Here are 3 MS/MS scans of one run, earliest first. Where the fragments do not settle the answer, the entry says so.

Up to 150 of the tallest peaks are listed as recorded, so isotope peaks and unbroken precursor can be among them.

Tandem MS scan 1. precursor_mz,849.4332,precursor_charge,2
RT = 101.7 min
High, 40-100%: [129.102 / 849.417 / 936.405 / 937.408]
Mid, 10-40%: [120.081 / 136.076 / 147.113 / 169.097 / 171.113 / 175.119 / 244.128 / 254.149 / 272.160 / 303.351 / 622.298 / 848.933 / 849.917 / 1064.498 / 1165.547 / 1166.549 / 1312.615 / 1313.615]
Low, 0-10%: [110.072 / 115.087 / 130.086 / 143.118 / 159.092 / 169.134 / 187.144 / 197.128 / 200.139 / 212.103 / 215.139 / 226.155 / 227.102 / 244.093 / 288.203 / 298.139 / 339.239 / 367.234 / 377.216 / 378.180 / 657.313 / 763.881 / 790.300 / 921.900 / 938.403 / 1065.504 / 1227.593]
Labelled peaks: 147.113 y1 +K; 378.180 y3 +C(cam)A; 622.298 y5 +PF; 936.405 y8 +PGC(cam); 1064.498 y9 +K; 1165.547 y10 +T; 1312.615 y11 +F; 763.881 y13^2 +TI; 171.113 b2 +VA; 272.160 b3 +T; 129.102 y1-H2O; 130.086 y1-NH3; 200.139 y2-H2O; 254.149 b3-H2O; 367.234 b4-H2O; 143.118 a2; 848.933 prec^2; 187.144 TI-CO internal; 197.128 TI-H2O internal; 215.139 TI internal; 226.155 KP internal; 377.216 FTK internal; 120.081 imm(F); 937.408 y8+i; 938.403 y8+2i; 1065.504 y9+i; 1166.549 y10+i; 1313.615 y11+i
Possible sequences:
  VATIFTKPGC(cam)PFC(cam)AK with an M+1 precursor (99%)

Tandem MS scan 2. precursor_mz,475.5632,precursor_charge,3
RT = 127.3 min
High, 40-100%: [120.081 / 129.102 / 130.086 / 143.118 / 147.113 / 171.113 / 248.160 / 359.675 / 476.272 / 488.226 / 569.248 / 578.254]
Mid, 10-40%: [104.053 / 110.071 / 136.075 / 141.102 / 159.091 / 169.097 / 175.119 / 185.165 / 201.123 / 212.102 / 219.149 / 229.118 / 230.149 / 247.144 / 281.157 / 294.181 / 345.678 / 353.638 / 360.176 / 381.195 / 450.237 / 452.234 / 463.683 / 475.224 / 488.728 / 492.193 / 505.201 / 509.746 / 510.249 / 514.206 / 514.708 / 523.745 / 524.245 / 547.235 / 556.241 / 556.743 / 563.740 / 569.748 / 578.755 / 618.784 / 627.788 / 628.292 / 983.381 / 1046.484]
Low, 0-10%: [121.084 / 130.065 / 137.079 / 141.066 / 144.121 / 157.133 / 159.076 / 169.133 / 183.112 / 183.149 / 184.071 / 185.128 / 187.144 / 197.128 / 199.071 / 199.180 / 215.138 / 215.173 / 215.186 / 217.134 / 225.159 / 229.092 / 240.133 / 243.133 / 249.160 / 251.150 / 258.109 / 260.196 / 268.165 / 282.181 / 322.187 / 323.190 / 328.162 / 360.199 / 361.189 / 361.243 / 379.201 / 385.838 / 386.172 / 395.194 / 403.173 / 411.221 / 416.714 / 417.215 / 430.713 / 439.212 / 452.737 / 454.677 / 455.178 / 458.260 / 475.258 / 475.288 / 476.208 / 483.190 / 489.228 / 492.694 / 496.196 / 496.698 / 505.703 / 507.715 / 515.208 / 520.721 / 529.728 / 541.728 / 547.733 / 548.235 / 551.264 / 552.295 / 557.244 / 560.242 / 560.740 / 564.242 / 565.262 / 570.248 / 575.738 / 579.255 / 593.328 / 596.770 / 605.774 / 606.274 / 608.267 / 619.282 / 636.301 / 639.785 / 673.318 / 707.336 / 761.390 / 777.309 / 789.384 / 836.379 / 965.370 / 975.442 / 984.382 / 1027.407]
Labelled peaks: 147.113 y1 +K; 248.160 y2 +T; 379.201 y3 +M; 450.237 y4 +A; 565.262 y5 +D; 636.301 y6 +A; 707.336 y7 +A; 529.728 y10^2 +AIE(ca); 578.254 y11^2 +P; 385.838 y11^3; 627.788 y12^2 +V; 171.113 b2 +GL; 789.384 b8; 975.442 b10 +AD; 1046.484 b11 +A; 129.102 y1-H2O; 130.086 y1-NH3; 230.149 y2-H2O; 361.189 y3-H2O; 520.721 y10-H2O^2; 569.248 y11-H2O^2; 618.784 y12-H2O^2; 143.118 a2; 761.390 a8; 258.109 AAD internal; 268.165 VPA internal; 282.181 PAI internal; 104.053 imm(M); 144.121 a2+i; 386.172 y11^3+i; 569.748 y11-H2O^2+i; 570.248 y11-H2O^2+2i; 578.755 y11^2+i; 579.255 y11^2+2i; 619.282 y12-H2O^2+i; 628.292 y12^2+i
Possible sequences:
  GLVPAIEAADAMTK with a calcium ion in place of two protons (+37.947 Da) (unlocalised) (90%)

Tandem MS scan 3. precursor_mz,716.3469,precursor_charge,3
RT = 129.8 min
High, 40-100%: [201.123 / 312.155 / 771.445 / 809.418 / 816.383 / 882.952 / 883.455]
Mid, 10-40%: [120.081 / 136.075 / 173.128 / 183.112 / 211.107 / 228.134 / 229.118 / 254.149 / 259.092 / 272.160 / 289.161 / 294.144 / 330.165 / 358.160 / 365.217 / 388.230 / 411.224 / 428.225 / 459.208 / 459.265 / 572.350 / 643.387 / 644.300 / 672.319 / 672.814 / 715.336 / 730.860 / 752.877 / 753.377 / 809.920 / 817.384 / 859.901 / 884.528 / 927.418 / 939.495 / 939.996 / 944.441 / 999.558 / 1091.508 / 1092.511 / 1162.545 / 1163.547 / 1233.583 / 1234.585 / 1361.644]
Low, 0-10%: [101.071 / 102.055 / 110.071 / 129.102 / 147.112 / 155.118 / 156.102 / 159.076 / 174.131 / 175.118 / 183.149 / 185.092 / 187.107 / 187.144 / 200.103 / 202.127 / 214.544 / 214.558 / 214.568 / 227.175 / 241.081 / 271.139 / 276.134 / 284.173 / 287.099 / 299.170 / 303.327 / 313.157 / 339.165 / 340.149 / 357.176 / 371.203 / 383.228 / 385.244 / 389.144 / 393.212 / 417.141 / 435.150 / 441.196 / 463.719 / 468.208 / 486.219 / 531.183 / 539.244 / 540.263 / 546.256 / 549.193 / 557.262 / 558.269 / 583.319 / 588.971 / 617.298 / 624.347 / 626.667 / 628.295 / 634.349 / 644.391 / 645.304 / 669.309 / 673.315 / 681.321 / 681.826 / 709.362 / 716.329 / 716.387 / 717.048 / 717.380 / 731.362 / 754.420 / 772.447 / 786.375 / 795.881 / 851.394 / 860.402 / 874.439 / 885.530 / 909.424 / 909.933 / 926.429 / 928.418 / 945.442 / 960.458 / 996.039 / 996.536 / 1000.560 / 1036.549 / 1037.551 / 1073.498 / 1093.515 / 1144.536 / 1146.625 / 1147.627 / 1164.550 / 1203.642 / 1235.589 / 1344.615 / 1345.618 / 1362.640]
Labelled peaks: nothing assigned
Possible sequences: unknown

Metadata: The digest was prepared with trypsin.